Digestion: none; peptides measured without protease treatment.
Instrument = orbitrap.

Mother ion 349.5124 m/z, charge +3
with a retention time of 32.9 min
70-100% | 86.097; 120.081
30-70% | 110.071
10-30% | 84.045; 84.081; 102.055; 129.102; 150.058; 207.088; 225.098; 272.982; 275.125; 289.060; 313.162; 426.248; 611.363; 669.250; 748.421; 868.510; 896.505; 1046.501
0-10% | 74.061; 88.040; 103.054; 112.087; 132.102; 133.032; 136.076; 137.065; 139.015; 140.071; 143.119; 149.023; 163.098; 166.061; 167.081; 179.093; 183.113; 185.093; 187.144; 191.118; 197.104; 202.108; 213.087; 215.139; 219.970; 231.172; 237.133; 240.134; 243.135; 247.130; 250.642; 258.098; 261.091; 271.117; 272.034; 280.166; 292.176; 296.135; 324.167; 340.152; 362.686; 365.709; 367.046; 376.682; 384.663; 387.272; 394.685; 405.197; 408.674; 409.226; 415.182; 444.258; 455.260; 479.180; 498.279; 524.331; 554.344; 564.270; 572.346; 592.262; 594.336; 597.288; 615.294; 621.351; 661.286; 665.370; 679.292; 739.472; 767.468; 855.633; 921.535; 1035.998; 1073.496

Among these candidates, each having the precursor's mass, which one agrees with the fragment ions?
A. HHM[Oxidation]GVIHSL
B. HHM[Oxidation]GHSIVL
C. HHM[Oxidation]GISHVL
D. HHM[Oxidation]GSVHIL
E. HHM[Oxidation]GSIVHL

HHM[Oxidation]GISHVL, listed as C.

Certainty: almost certain
What each peak is:
ion	m/z
imm L/I	86.10
imm H	110.07
y1	132.10
y2	231.17
a2	247.13
b2	275.13
internal SHV	324.17
b6 2+	340.15
b4-CH4SO	415.18
y4	455.26
b4	479.18
a5	564.27
b5	592.26
b6-H2O	661.29
b6	679.29